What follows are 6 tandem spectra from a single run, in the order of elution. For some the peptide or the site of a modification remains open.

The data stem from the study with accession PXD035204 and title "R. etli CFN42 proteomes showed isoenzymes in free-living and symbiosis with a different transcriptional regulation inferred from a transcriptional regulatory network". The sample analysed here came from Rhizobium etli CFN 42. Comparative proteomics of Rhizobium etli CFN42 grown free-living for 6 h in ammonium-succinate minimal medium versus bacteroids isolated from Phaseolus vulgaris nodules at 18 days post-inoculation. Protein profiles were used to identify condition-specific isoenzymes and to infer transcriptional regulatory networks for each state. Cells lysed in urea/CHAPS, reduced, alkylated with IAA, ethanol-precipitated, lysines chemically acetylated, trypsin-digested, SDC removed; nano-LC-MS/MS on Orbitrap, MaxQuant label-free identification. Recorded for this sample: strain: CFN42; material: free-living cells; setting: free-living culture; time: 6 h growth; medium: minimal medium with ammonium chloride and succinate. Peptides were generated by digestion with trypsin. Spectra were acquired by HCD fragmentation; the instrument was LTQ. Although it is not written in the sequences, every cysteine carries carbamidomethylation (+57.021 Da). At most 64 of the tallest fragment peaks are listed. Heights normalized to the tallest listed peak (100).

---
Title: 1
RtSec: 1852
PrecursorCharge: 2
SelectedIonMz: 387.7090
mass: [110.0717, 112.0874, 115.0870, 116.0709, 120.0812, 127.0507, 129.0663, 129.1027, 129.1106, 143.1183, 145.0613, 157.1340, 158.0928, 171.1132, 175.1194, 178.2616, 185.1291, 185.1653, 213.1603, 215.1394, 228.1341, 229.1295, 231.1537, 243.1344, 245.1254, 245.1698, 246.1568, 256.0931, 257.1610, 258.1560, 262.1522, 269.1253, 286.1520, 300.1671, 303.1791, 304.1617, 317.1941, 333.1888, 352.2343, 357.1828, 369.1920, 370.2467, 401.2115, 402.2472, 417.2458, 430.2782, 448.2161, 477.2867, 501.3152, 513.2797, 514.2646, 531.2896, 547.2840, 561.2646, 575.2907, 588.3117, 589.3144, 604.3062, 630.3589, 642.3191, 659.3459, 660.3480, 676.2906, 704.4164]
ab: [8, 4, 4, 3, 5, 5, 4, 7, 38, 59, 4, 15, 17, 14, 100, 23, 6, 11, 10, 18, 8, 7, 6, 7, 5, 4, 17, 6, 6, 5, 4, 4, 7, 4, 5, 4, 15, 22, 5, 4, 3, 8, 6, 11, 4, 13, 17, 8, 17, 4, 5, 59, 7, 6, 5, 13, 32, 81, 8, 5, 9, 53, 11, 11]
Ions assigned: 175.1194 [y1]; 262.1522 [y2]; 333.1888 [y3]; 448.2161 [y4]; 547.2840 [y5]; 604.3062 [y6]; 171.1132 [b2]; 228.1341 [b3]; 158.0928 [y1-17]; 245.1254 [y2-17]; 143.1183 [a2]; 112.0874 [imm(R-17)]
Assignment: AVGVDASR
Est. probability: 95%
Other contenders: none
Mass error: +0.4 ppm; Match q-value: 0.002

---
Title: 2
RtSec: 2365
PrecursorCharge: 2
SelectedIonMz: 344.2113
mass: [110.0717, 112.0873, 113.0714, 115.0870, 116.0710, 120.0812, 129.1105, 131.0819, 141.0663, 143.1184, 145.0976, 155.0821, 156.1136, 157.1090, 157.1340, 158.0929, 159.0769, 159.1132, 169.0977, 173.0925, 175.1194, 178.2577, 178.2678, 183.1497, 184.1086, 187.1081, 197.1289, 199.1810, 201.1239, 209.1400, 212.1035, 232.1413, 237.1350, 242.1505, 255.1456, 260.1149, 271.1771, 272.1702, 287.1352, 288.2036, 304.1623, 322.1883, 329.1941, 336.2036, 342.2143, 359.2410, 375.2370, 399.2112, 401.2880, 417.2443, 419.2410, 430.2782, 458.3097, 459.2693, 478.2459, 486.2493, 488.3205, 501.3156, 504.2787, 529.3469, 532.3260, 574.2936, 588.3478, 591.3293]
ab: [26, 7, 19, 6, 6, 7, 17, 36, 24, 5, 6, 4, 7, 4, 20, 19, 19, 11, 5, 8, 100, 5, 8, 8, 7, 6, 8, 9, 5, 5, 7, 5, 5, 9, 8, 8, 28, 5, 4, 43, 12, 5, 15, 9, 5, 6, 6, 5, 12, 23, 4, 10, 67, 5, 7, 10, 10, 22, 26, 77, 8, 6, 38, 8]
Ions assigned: 175.1194 [y1]; 288.2036 [y2]; 401.2880 [y3]; 458.3097 [y4]; 529.3469 [y5]; 159.0769 [b2]; 287.1352 [b4]; 157.1090 [y1-18]; 158.0929 [y1-17]; 271.1771 [y2-17]; 141.0663 [b2-18]; 212.1035 [b3-18]; 131.0819 [a2]; 145.0976 [internal TA-28]; 155.0821 [internal TA-18]; 173.0925 [internal TA]; 242.1505 [internal AGI]; 112.0873 [imm(R-17)]
Assignment: GTAGIIR
Est. probability: 85%
Other contenders: none
Mass error: +0.8 ppm; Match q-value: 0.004

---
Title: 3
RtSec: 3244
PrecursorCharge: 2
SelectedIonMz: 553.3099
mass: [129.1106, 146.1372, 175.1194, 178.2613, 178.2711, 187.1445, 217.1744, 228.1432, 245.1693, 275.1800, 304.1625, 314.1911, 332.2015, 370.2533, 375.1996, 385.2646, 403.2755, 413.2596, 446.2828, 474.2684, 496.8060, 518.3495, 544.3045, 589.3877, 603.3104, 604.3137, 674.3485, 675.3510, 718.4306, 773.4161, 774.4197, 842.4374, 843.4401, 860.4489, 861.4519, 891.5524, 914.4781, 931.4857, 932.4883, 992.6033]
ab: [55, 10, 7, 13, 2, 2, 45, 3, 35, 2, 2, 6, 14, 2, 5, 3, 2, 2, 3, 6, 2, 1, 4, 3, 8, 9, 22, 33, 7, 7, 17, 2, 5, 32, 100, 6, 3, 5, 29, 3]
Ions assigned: 175.1194 [y1]; 474.2684 [y4]; 603.3104 [y5]; 674.3485 [y6]; 843.4401 [b7-17]; 914.4781 [b8-17]; 544.3045 [precursor-18(2+)]
Assignment: FKRAEIDAR
Est. probability: 95%
Other contenders: none
Mass error: +1.1 ppm; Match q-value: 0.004

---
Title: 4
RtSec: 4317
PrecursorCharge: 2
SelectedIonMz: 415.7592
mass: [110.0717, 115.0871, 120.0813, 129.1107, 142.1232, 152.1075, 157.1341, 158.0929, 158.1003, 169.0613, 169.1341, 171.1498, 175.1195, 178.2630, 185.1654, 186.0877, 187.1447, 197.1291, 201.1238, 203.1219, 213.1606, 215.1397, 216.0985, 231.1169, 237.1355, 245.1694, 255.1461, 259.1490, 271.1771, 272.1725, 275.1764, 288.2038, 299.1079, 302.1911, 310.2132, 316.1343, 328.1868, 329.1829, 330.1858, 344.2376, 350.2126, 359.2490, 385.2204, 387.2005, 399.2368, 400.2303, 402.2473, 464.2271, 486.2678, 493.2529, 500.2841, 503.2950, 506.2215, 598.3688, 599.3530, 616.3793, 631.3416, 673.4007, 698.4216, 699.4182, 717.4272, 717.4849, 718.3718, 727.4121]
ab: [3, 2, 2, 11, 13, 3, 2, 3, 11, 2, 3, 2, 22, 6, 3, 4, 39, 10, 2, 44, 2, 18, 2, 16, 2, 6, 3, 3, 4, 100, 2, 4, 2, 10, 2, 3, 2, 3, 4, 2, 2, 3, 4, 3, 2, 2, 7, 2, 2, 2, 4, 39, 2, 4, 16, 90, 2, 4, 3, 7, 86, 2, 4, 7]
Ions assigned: 175.1195 [y1]; 288.2038 [y2]; 402.2473 [y3]; 503.2950 [y4]; 616.3793 [y5]; 717.4272 [y6]; 215.1397 [b2]; 158.0929 [y1-17]; 271.1771 [y2-17]; 385.2204 [y3-17]; 486.2678 [y4-17]; 598.3688 [y5-18]; 599.3530 [y5-17]; 699.4182 [y6-18]; 350.2126 [y6-18(2+)]; 197.1291 [b2-18]; 310.2132 [b3-18]; 187.1447 [a2]; 216.0985 [internal TN]; 329.1829 [internal LTN]
Assignment: ITLTNIR
Est. probability: 99%
Other contenders: none
Mass error: +2.0 ppm; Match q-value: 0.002
Apparently also in the isolation window: MVVIDPR (2+, m/z 415.23): 231.1169 [b2]; 272.1725 [y2]; 330.1858 [b3]; 387.2005 [y3]; 500.2841 [y4]; 698.4216 [y6]

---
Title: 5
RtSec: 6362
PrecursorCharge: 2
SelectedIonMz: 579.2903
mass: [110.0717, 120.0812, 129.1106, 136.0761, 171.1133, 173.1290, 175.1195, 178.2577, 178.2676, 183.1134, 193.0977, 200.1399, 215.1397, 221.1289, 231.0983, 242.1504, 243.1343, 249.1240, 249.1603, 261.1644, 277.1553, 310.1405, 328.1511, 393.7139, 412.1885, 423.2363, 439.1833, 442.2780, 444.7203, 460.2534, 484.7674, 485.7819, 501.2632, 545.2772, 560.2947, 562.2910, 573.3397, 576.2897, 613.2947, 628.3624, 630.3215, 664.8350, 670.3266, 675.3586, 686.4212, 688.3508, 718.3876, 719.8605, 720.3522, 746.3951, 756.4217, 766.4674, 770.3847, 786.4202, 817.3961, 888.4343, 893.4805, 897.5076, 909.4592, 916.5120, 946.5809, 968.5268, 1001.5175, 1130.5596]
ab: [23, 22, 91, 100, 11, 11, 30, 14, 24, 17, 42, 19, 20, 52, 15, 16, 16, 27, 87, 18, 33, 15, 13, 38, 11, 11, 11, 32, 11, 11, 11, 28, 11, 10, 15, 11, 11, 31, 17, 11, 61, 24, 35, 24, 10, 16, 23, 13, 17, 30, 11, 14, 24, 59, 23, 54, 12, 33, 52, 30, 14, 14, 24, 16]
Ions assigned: 175.1195 [y1]; 576.2897 [y5]; 675.3586 [y6]; 746.3951 [y7]; 909.4592 [y8]; 249.1240 [b2]; 412.1885 [b3]; 501.2632 [y4-18]; 221.1289 [a2]; 120.0812 [imm(F)]; 136.0761 [imm(Y)]
Assignment: TFYAVGGTWR
Est. probability: 80%
Other contenders: none
Apparently also in the isolation window: YLEPTEIAEQHFTR (3+, m/z 578.62): 277.1553 [b2]; 423.2363 [y3]; 560.2947 [y4]; 688.3508 [y5]; 817.3961 [y6]; 888.4343 [y7]; 1001.5175 [y8]; 1130.5596 [y9]

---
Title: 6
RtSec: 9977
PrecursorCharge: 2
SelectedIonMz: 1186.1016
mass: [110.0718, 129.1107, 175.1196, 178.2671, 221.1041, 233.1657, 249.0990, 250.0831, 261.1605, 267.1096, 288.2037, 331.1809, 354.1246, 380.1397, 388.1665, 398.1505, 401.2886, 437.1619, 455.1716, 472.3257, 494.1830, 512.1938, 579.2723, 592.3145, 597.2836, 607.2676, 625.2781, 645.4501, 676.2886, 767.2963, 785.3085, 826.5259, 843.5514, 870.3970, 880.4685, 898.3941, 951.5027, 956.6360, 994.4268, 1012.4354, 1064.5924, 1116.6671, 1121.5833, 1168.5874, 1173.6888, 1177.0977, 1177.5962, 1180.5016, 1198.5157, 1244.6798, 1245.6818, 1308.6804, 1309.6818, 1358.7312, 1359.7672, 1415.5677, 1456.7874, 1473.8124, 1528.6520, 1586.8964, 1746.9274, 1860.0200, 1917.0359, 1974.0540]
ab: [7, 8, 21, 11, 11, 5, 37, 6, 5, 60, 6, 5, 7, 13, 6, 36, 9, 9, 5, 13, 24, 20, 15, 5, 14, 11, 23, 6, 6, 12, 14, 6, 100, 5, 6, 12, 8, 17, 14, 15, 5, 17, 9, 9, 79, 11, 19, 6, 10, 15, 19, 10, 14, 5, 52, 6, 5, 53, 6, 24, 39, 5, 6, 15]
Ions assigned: no ion series assigned
Assignment: no reliable match